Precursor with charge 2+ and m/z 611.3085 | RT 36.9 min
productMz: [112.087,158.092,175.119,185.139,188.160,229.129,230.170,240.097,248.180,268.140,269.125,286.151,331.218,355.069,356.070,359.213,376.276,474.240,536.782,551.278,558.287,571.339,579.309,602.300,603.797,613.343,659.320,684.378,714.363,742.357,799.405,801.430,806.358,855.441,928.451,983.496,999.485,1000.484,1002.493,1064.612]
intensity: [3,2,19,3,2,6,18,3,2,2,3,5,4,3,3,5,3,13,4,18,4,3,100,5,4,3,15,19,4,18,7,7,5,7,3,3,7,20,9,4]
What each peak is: 175.119 y1, 359.213 b1, 474.240 b2, 602.300 b4, 659.320 b5, 806.358 b6, 158.092 y1-NH3, 286.151 y2-NH3, 613.343 y6-CH4SO, 684.378 y7-CH4SO, 799.405 y8-CH4SO, 742.357 b6-CH4SO, 855.441 b7-CH4SO, 983.496 b8-CH4SO, 331.218 a1, 579.309 p-CH4SO++, 112.087 imm(R-NH3), 230.170 cleaved tag
ID: (tmt)-EDAGGM(ox)IQR
Confidence: high
Modifications: a TMT 6/10/11-plex tag on the N-terminus and oxidation on M6 | Precursor error: +0.2 ppm | Share of listed intensity explained: 68% | Bond coverage: 6 of 8 | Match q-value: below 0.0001 | From protein: Stalled ribosome sensor GCN1 (GCN1, Q92616) | Position in protein: 1372-1380 | Taxon: Homo sapiens | Neutral mass: 1220.602 Da | Stretches of unproven order: A3-G4, I7-Q8

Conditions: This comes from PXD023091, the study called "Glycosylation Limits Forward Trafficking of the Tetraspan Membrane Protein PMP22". The sample under study is from Homo sapiens. Sample conditions: strain: HEK293; material: cell lysate; treatment: anti-myc co-immunoprecipitation (PMP22 bait); extract: anti-myc immunoprecipitate; method: TMT 6-plex, MudPIT LC-MS/MS. Proteins were cut into peptides with trypsin. Fragmentation used: HCD.